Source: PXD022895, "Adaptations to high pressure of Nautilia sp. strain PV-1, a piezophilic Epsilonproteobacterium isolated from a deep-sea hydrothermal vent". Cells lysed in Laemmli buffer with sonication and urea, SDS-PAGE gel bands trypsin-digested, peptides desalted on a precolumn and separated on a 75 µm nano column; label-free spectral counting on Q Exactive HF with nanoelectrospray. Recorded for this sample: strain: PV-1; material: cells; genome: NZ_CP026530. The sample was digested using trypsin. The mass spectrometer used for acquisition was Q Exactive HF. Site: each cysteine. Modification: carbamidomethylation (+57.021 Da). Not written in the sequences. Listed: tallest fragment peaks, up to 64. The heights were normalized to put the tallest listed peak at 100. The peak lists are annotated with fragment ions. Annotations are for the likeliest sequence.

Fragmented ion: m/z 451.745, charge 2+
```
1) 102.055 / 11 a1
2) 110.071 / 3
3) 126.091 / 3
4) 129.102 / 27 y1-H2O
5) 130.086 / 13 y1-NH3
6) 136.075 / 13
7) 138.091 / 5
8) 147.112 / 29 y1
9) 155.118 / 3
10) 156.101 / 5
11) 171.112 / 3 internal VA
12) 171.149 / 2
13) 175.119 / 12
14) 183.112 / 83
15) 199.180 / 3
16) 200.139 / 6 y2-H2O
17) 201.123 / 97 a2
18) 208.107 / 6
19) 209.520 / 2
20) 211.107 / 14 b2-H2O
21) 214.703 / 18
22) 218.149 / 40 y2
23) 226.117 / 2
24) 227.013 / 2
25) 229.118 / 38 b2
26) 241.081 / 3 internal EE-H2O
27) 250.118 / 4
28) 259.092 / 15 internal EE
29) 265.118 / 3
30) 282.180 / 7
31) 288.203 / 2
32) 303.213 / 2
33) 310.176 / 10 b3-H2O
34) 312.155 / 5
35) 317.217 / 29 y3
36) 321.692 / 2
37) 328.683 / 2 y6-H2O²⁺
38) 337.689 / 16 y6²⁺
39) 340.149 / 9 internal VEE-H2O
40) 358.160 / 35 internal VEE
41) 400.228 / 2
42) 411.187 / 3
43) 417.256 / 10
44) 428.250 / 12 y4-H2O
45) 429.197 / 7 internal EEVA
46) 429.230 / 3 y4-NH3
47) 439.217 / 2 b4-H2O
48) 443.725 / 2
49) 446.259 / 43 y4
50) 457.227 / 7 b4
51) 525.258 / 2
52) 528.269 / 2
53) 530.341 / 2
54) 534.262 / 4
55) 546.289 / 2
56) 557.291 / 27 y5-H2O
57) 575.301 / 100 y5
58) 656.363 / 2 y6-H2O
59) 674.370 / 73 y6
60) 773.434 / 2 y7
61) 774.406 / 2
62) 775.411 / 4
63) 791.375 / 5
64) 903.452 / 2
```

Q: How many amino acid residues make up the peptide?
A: Number of residues: 8.

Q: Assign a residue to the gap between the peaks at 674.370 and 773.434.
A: Subtraction gives 99.064, which matches the residue mass of valine (V) (99.068).

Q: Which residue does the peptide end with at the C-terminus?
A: It is lysine (K).

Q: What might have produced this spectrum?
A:
1. EVVEEVAK (confidence 99%)

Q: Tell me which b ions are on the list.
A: b2 and b4.

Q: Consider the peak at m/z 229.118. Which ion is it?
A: The peak at m/z 229.118 belongs to b2, i.e. the first 2 residues (EV), charge 1+.

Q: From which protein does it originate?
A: 3-isopropylmalate dehydrogenase (leuB, B9L5K3, Nautilia profundicola), residues 200 to 207.